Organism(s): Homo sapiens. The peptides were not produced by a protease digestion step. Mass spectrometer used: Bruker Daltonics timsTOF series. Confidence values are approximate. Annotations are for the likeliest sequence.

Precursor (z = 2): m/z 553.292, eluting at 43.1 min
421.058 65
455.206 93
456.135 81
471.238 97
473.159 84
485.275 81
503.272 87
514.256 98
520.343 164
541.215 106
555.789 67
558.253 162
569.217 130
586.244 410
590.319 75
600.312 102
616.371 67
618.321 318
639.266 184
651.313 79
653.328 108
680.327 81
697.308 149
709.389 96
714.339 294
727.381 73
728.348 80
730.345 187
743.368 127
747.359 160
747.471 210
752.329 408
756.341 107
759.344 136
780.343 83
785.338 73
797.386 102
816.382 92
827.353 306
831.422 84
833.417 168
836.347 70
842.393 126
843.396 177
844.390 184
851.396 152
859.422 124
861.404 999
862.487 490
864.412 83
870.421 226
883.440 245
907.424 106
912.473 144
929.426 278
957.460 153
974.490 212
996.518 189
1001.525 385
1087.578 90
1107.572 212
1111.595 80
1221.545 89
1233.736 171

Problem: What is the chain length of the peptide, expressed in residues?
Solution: Its length is 9 residues.

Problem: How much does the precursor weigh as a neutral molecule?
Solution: Neutral mass: 1104.569 Da; formula: (m/z − 1.00728) × 2.

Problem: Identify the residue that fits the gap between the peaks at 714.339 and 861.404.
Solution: Observed difference: 147.065. Matching residue: phenylalanine (F). Residue mass: 147.068.

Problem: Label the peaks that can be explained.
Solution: 520.343: y4+, 747.471: y6+ +NL, 862.487: y7+ +D, 473.159: b4+, 586.244: b5+ +L, 714.339: b6+ +K, 861.404: b7+ +F, 974.490: b8+ +I, 456.135: b4-NH3+, 569.217: b5-NH3+, 697.308: b6-NH3+, 843.396: b7-H2O+, 844.390: b7-NH3+, 957.460: b8-NH3+, 558.253: a5+, 833.417: a7+

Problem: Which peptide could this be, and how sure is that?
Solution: NEDNLKFIL
Assignment confidence: confident

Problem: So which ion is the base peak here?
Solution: That's b7+ at m/z 861.404, in other words the first 7 residues (NEDNLKF), charge 1+.